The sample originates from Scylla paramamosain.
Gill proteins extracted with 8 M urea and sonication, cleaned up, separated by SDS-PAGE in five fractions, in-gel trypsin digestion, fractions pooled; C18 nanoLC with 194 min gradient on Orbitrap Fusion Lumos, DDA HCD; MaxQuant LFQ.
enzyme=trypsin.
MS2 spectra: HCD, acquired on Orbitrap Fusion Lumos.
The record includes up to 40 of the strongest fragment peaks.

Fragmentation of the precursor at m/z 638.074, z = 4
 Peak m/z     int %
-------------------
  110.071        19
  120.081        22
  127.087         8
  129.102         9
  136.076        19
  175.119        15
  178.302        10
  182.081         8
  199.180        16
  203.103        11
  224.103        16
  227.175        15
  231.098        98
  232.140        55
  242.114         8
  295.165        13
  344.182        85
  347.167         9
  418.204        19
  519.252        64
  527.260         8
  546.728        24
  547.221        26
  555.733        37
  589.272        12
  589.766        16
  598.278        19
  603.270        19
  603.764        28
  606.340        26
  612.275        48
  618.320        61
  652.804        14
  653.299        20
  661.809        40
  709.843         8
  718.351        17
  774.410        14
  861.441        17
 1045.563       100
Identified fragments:
| m/z | ion |
|---|---|
| 110.071 | Imm-H |
| 120.081 | Imm-F |
| 175.119 | y(1) |
| 224.103 | internal-GPS-18 |
| 232.140 | y(2) |
| 242.114 | internal-GPS |
| 347.167 | y(3) |
| 418.204 | y(4) |
| 519.252 | y(5) |
| 546.728 | b(9)-18(2+) |
| 547.221 | b(9)-17(2+) |
| 555.733 | b(9)(2+) |
| 603.270 | b(10)-18(2+) |
| 603.764 | b(10)-17(2+) |
| 612.275 | b(10)(2+) |
| 618.320 | y(6) |
| 652.804 | b(11)-18(2+) |
| 653.299 | b(11)-17(2+) |
| 661.809 | b(11)(2+) |
| 709.843 | b(12)-17(2+) |
| 718.351 | b(12)(2+) |
| 774.410 | y(8) |
| 861.441 | y(9) |
Matches: {"QFTHDEHTNIVLVGPSGVVTADGR": "99%"}
PTMs: none; Calculated monoisotopic mass: 2548.2670 Da; Explained intensity: 56%; Bond coverage: 12 of 23; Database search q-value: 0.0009; Neutral mass: 2548.267 Da; Residues the ladder does not order: Q1-N9, V13-P15, G17-V18